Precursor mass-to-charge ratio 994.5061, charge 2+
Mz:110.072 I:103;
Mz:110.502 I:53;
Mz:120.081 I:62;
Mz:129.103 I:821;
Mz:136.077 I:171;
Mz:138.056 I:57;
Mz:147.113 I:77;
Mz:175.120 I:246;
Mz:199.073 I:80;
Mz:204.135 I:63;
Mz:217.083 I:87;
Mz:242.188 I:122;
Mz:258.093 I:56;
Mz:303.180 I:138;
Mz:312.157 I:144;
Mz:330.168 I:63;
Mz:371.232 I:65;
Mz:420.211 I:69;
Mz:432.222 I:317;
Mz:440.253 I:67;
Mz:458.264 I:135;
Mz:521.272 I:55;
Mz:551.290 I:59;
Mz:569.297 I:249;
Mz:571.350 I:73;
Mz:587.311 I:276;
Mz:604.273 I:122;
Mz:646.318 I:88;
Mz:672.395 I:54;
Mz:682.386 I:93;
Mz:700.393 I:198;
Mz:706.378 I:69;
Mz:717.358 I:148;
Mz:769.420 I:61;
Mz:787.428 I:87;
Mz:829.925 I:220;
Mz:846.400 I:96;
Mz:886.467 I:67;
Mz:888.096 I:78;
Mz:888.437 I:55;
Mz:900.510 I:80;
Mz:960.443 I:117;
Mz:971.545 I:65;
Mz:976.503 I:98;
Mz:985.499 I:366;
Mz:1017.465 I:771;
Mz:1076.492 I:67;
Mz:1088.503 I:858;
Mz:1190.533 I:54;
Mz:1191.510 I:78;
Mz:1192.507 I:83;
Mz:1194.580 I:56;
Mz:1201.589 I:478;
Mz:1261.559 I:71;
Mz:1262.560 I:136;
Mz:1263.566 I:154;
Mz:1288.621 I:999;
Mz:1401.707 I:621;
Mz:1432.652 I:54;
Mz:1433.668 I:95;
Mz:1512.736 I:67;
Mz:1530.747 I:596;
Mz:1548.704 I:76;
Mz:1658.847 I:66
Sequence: ESLKELSLAGNELGDEGAR
Conf.: 99%
Modifications: none | Molecular formula: C82H138N24O33 | Calculated monoisotopic mass: 1986.9858 Da | Backbone bonds with an ion: 15 of 18 | Source protein: Ribonuclease inhibitor (RNH1, P13489) | Protein's organism: Homo sapiens | Neutral mass: 1986.998 Da | Residues the ladder does not order: E1-S2, G14-D15, G17-A18
Identified fragments: {"175.120": "y1", "199.073": "b2-H2O", "217.083": "b2", "242.188": "internal LK", "303.180": "y3", "312.157": "b3-H2O", "330.168": "b3", "371.232": "internal LKE", "432.222": "y4", "440.253": "b4-H2O", "458.264": "b4", "569.297": "b5-H2O", "587.311": "b5", "604.273": "y6", "672.395": "a6", "682.386": "b6-H2O", "700.393": "b6", "717.358": "y7", "769.420": "b7-H2O", "787.428": "b7", "829.925": "y16++", "846.400": "y8", "886.467": "y17++", "900.510": "b8", "960.443": "y9", "971.545": "b9", "985.499": "precursor-H2O++", "1017.465": "y10", "1088.503": "y11", "1201.589": "y12", "1288.621": "y13", "1401.707": "y14", "1512.736": "y15-H2O", "1530.747": "y15", "1658.847": "y16"}

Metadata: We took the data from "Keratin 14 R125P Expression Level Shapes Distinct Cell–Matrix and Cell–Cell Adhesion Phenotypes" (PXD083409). Biological source: Homo sapiens. Experimental condition: material: integrin adhesion complexes from keratinocytes; time: 72 h culture; extract: DTBP-crosslinked integrin adhesion complex isolation, in-gel trypsin digestion. Proteins were cut into peptides with trypsin. The mass spectrometer was Q Exactive HF.